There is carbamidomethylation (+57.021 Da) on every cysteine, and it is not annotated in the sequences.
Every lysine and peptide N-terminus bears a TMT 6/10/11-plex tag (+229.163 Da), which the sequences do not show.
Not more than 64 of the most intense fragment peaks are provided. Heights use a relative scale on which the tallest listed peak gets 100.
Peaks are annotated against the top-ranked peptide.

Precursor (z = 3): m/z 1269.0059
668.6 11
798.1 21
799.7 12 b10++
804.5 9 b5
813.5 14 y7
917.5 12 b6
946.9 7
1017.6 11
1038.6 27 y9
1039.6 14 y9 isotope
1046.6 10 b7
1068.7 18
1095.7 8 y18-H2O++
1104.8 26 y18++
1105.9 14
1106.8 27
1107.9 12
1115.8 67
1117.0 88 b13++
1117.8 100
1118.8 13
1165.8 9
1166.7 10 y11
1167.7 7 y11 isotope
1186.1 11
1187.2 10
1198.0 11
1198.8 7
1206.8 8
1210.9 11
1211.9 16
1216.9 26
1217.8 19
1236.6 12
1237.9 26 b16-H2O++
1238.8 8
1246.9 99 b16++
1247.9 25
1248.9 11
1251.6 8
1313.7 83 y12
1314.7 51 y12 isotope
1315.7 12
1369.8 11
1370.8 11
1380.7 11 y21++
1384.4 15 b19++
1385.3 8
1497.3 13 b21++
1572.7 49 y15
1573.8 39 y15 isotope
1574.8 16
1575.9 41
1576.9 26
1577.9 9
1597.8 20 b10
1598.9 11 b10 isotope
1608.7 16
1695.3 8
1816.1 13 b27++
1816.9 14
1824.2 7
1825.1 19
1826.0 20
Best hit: GLQYLLEKGDYKDSGDFGAPQPQVQSVR with a sodium ion in place of a proton (+21.982 Da) (unlocalised)
Posterior probability: 0.40
Next best: nothing close
Precursor neutral mass: 3803.996 Da

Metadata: The study's record names Homo sapiens and Bos taurus. The study maps C-terminal cyclic imide post-translational modifications in proteins and tests whether the E3 ligase adaptor cereblon recognises them as degrons. Proteomes of tissues (red blood cells, bovine lens) and human cell lines were profiled by TMT-labelled quantitative proteomics to see how cereblon regulates these modifications globally. Sample conditions: material: eye lens; extract: tryptic peptides, high-pH reversed-phase fraction; fraction: 4. Cleaved with trypsin. The instrument in this experiment was Orbitrap Fusion Lumos; ions were fragmented by CID. Fragments were measured at unit resolution, so match them within 0.5 m/z.